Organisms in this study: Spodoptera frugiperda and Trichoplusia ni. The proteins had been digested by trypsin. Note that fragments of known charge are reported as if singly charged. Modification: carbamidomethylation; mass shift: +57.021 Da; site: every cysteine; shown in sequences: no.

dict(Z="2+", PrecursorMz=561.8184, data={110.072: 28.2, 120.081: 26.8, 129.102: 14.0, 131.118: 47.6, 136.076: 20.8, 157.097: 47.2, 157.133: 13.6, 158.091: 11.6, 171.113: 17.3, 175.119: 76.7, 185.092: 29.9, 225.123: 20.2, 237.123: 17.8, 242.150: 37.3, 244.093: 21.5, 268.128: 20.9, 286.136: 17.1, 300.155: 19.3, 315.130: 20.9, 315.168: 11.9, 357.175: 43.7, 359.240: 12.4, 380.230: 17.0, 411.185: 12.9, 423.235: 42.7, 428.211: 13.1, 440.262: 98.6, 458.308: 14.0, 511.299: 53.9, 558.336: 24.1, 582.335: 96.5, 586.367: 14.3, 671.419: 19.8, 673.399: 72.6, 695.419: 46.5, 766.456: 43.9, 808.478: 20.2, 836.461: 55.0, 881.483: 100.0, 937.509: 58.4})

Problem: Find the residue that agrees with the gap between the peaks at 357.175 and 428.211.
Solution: With a residue mass of 71.037, alanine (A) matches the gap of 71.036.

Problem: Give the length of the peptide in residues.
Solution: Residues: 11.

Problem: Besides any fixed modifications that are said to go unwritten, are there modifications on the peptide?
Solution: No.

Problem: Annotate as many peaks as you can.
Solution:
* 175.119 = y1 +R
* 440.262 = y4 +PPA
* 511.299 = y5 +A
* 582.335 = y6 +A
* 695.419 = y7 +L
* 766.456 = y8 +A
* 881.483 = y9 +D
* 242.150 = b2 +LQ
* 357.175 = b3 +D
* 428.211 = b4 +A
* 158.091 = y1-NH3
* 423.235 = y4-NH3
* 225.123 = b2-NH3
* 411.185 = b4-NH3
* 244.093 = QD internal
* 300.155 = DAL internal
* 315.130 = QDA internal

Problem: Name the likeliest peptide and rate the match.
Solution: LQDALAAPPAR
ID confidence: 99%
Not ruled out: none close